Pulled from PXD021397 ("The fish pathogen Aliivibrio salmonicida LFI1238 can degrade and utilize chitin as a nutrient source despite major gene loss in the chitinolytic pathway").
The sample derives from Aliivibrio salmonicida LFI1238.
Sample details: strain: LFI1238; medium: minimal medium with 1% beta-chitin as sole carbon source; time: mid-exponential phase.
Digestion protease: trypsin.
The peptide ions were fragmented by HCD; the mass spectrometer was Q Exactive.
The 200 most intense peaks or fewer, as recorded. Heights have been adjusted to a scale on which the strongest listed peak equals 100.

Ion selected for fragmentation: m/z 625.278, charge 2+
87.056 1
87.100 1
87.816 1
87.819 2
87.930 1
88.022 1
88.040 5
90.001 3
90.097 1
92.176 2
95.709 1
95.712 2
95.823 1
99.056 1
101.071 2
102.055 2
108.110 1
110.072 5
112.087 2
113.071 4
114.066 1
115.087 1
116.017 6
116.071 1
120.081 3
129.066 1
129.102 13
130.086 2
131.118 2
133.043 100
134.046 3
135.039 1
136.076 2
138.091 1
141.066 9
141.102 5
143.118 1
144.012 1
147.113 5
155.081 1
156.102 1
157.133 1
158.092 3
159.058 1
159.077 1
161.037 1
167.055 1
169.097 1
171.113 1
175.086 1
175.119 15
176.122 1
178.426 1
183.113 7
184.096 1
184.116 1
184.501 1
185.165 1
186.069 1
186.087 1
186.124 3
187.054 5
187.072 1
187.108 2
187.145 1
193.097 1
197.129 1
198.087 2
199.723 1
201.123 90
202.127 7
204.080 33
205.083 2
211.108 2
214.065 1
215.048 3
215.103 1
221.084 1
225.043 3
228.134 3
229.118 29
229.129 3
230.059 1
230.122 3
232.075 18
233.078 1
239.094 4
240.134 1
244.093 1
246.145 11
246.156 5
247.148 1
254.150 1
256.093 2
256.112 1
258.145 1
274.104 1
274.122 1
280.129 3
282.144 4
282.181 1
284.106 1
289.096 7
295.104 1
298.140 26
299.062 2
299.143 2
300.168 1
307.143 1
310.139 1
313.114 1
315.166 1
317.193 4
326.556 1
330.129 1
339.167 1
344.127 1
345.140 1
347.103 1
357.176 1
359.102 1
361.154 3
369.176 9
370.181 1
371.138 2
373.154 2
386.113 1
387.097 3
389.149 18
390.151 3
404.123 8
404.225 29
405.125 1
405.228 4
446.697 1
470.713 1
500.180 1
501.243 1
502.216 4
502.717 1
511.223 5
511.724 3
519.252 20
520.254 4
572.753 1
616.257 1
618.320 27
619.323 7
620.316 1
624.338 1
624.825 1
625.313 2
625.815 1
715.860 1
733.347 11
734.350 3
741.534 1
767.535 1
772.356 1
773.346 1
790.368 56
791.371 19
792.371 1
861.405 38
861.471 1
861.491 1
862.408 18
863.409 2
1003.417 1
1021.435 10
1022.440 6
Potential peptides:
1. DLC[Carbamidomethyl]AGDVDSAAR 99%
Elemental formula: C48H80N16O21S | Explained intensity: 76% | Cleavages seen: 10 of 11 | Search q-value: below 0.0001 | Protein: Na(+)-translocating NADH-quinone reductase subunit A (nqrA, B6EIC3) | Observed mass: 1248.541 Da
Peak assignments: 133.043 is imm(C(cam)), 201.123 is a2, 790.368 is y8, 861.405 is y9, 204.080 is int(C[Carbamidomethyl]A-CO), 229.118 is b2, 404.225 is y4, 618.320 is y6, 519.252 is y5, 791.371 is y8 isotope, 389.149 is b3, 232.075 is int(C[Carbamidomethyl]A), 862.408 is y9 isotope, 175.119 is y1, 733.347 is y7, 1021.435 is y10, 141.066 is int(SA-H2O), 404.123 is int(C[Carbamidomethyl]AGD), 289.096 is int(C[Carbamidomethyl]AG), 619.323 is y6 isotope, 202.127 is a2 isotope, 1022.440 is y10 isotope, 88.040 is a1, 511.223 is y10(2+), 246.156 is y2, 405.228 is y4 isotope, 317.193 is y3, 520.254 is y5 isotope, 158.092 is y1-NH3, 734.350 is y7 isotope, 390.151 is b3 isotope, 229.129 is y2-NH3, 230.122 is b2 isotope, 134.046 is imm(C(cam)) isotope, 511.724 is y10(2+) isotope, 361.154 is a3, 205.083 is int(C[Carbamidomethyl]A-CO) isotope, 187.108 is int(DV-CO), 112.087 is imm(R-NH3), 371.138 is b3-H2O, 863.409 is y9 2nd isotope, 256.093 is int(DSA-H2O), 101.071 is int(AG-CO), 211.108 is b2-H2O, 274.122 is int(LC[Carbamidomethyl]), 772.356 is y8-H2O, 345.140 is int(DSAA), 215.103 is int(DV), 159.077 is int(SA), 300.168 is y3-NH3, 244.093 is int(AGD), 405.125 is int(C[Carbamidomethyl]AGD) isotope, 176.122 is y1 isotope, 501.243 is y5-H2O, 233.078 is int(C[Carbamidomethyl]A) isotope, 773.346 is y8-NH3, 792.371 is y8 2nd isotope, 1003.417 is y10-H2O, 330.129 is int(DVD), 129.066 is int(AG), 274.104 is int(DSA)